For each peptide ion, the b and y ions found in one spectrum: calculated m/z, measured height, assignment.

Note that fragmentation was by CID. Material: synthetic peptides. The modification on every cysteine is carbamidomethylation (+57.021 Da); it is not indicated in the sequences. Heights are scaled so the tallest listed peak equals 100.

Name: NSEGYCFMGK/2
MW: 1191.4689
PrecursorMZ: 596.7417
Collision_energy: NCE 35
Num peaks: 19
202.082 15 b2
204.134 10 y2
331.125 14 b3
335.175 12 y3
388.146 5 b4
403.172 3 y6(2+)
482.243 42 y4
496.204 12 y8(2+)
539.720 35 y9(2+)
551.210 24 b5
642.274 40 y5
711.240 8 b6
805.337 23 y6
858.309 5 b7
862.359 100 y7
989.349 8 b8
991.401 51 y8
1046.371 36 b9
1078.433 4 y9

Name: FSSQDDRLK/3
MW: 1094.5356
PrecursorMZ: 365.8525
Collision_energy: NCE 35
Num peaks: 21
147.113 3 y1
208.653 4 y3(2+)
235.108 16 b2
260.197 1 y2
266.166 43 y4(2+)
322.140 2 b3
323.680 3 y5(2+)
387.709 3 y6(2+)
416.298 3 y3
418.680 4 b7(2+)
431.225 91 y7(2+)
450.198 1 b4
474.741 100 y8(2+)
475.222 40 b8(2+)
531.325 2 y4
565.225 9 b5
646.352 1 y5
680.252 1 b6
774.410 1 y6
836.353 1 b7
949.437 1 b8

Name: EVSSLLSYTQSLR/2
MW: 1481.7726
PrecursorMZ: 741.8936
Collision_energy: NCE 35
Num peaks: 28
229.118 1 b2
288.203 4 y2
316.150 1 b3
375.235 13 y3
384.206 1 y6(2+)
403.182 1 b4
484.264 1 y8(2+)
503.294 16 y4
516.266 11 b5
540.806 1 y9(2+)
584.322 3 y10(2+)
604.341 41 y5
627.838 10 y11(2+)
629.350 23 b6
677.372 2 y12(2+)
716.383 10 b7
767.405 37 y6
854.437 100 y7
879.446 6 b8
967.521 66 y8
980.494 5 b9
1080.605 6 y9
1108.552 6 b10
1167.637 4 y10
1195.584 3 b11
1254.669 9 y11
1308.668 4 b12
1353.737 1 y12

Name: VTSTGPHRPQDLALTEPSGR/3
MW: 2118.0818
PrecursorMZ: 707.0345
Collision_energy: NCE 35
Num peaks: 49
201.123 1 b2
208.616 1 y4(2+)
232.140 1 y2
273.138 1 y5(2+)
288.155 1 b3
319.172 1 y3
323.661 1 y6(2+)
380.203 2 y7(2+)
389.203 1 b4
416.225 58 y4
446.225 2 b5
467.249 1 b9(2+)
472.264 2 y9(2+)
531.278 5 b10(2+)
543.277 2 b6
545.268 26 y5
588.791 43 b11(2+)
593.807 5 y11(2+)
642.333 20 y12(2+)
645.333 49 b12(2+)
646.315 65 y6
680.336 21 b7
680.852 100 b13(2+)
720.384 35 y13(2+)
737.394 50 b14(2+)
759.400 44 y7
787.918 20 b15(2+)
788.913 12 y14(2+)
830.437 29 y8
836.437 19 b8
837.440 84 y15(2+)
852.439 48 b16(2+)
865.950 77 y16(2+)
900.966 1 b17(2+)
916.474 32 y17(2+)
933.490 2 b9
943.521 29 y9
944.482 16 b18(2+)
959.990 89 y18(2+)
1010.514 9 y19(2+)
1058.548 5 y10
1061.549 1 b10
1176.576 2 b11
1186.606 1 y11
1283.659 2 y12
1289.660 1 b12
1360.697 1 b13
1473.781 1 b14
1574.828 1 b15

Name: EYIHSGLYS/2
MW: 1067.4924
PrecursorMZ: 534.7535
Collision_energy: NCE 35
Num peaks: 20
269.113 48 y2
272.132 1 b4(2+)
293.113 4 b2
332.158 1 y6(2+)
344.158 1 b6(2+)
382.197 1 y3
400.701 1 b7(2+)
406.197 1 b3
439.219 1 y4
470.232 1 y8(2+)
482.232 100 b8(2+)
526.251 21 y5
543.256 3 b4
630.288 1 b5
663.310 7 y6
687.310 2 b6
776.394 9 y7
800.394 33 b7
939.457 1 y8
963.457 17 b8

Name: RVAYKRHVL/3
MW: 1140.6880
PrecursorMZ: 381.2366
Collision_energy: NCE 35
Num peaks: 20
132.102 12 y1
164.111 1 b3(2+)
231.170 10 y2
245.642 1 b4(2+)
256.177 4 b2
309.690 1 b5(2+)
326.716 9 y5(2+)
327.214 9 b3
368.229 12 y3
387.740 3 b6(2+)
443.767 7 y7(2+)
456.270 56 b7(2+)
490.277 15 b4
505.804 100 b8(2+)
524.330 12 y4
618.372 1 b5
652.425 3 y5
774.473 2 b6
815.489 2 y6
886.526 1 y7

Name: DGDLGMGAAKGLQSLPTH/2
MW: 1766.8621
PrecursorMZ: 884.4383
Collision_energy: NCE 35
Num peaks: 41
257.124 2 y2
288.083 2 b3
354.177 56 y3
401.167 3 b4
458.188 5 b5
467.261 9 y4
487.224 4 b11(2+)
526.298 3 y10(2+)
554.293 16 y5
589.229 7 b6
590.328 6 y12(2+)
646.250 4 b7
651.311 4 b14(2+)
655.848 11 y13(2+)
682.352 10 y6
684.359 23 y14(2+)
707.853 3 b15(2+)
717.287 11 b8
740.901 52 y15(2+)
756.380 4 b16(2+)
788.324 27 b9
795.436 20 y7
798.414 17 y16(2+)
826.925 82 y17(2+)
852.457 100 y8
916.419 7 b10
973.441 11 b11
980.552 28 y9
1051.589 24 y10
1086.525 17 b12
1122.627 12 y11
1179.648 30 y12
1214.583 16 b13
1301.615 8 b14
1310.688 4 y13
1367.710 9 y14
1414.699 60 b15
1480.794 1 y15
1511.752 2 b16
1595.821 4 y16
1612.800 13 b17

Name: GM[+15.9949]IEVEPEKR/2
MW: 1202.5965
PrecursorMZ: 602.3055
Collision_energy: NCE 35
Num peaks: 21
175.119 12 y1
205.064 21 b2
303.214 70 y2
318.148 12 b3
379.214 4 y6(2+)
432.257 2 y3
443.735 14 y7(2+)
447.191 20 b4
500.277 60 y8(2+)
515.250 1 b9(2+)
529.309 100 y4
546.259 17 b5
573.795 8 y9(2+)
658.352 84 y5
675.302 23 b6
757.420 90 y6
772.355 1 b7
886.463 70 y7
901.397 37 b8
999.547 33 y8
1029.492 3 b9

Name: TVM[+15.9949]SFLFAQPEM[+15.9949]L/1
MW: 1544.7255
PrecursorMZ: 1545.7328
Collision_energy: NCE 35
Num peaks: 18
435.191 1 b4
505.233 15 y4
582.259 2 b5
633.291 19 y5
695.343 11 b6
704.328 9 y6
842.412 19 b7
851.397 17 y7
913.449 32 b8
964.481 11 y8
1041.507 100 b9
1111.549 3 y9
1138.560 2 b10
1198.581 4 y10
1267.603 8 b11
1345.617 11 y11
1414.638 28 b12
1444.685 1 y12

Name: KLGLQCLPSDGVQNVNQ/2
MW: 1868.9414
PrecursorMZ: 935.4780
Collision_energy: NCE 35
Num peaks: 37
261.119 1 y2
299.208 1 b3
360.188 2 y3
412.292 2 b4
474.231 4 y4
499.279 1 b9(2+)
540.350 5 b5
556.792 1 b10(2+)
585.303 3 b11(2+)
602.289 11 y5
634.837 1 b12(2+)
698.866 1 b13(2+)
700.381 9 b6
701.358 4 y6
755.888 5 b14(2+)
758.379 11 y7
805.422 27 b15(2+)
813.465 100 b7
862.443 43 b16(2+)
873.406 6 y8
910.518 7 b8
960.438 2 y9
997.550 12 b9
1057.491 78 y10
1112.577 35 b10
1169.598 3 b11
1170.575 10 y11
1268.667 28 b12
1330.606 5 y12
1396.725 20 b13
1458.664 4 y13
1510.768 8 b14
1571.748 1 y14
1609.837 29 b15
1628.770 3 y15
1723.880 1 b16
1741.854 1 y16

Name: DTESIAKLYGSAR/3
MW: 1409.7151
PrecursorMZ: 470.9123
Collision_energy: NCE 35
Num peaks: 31
167.098 1 y3(2+)
175.119 2 y1
195.608 1 y4(2+)
217.082 14 b2
246.156 1 y2
277.140 16 y5(2+)
333.188 12 y3
333.682 12 y6(2+)
346.124 4 b3
373.190 11 b7(2+)
390.210 53 y4
397.730 11 y7(2+)
429.732 12 b8(2+)
433.157 37 b4
433.248 37 y8(2+)
489.790 14 y9(2+)
511.264 24 b9(2+)
533.306 77 y10(2+)
539.774 7 b10(2+)
546.241 6 b5
553.273 24 y5
583.290 4 b11(2+)
597.828 100 y11(2+)
617.278 5 b6
648.351 7 y12(2+)
666.357 9 y6
745.373 7 b7
794.452 1 y7
858.457 12 b8
865.489 1 y8
1021.520 1 b9

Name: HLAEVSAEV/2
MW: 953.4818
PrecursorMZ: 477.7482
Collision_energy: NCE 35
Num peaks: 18
226.119 1 b4(2+)
247.129 9 y2
251.150 1 b2
318.166 3 y3
319.169 1 b6(2+)
322.187 1 b3
354.687 19 b7(2+)
405.198 12 y4
419.209 100 b8(2+)
451.230 5 b4
504.266 2 y5
550.298 15 b5
633.309 1 y6
637.330 10 b6
704.346 1 y7
708.367 33 b7
817.430 1 y8
837.410 58 b8

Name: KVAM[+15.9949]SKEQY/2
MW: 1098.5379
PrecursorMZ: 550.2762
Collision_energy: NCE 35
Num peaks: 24
182.081 27 y1
228.171 9 b2
267.141 1 b5(2+)
284.142 6 y4(2+)
299.208 6 b3
310.140 12 y2
327.658 2 y5(2+)
331.189 2 b6(2+)
395.710 11 b7(2+)
401.176 7 y6(2+)
436.695 13 y7(2+)
439.182 7 y3
446.243 9 b4
459.739 100 b8(2+)
486.229 20 y8(2+)
533.275 48 b5
567.277 7 y4
654.309 22 y5
661.370 22 b6
790.413 26 b7
801.345 14 y6
872.382 67 y7
918.471 25 b8
971.450 35 y8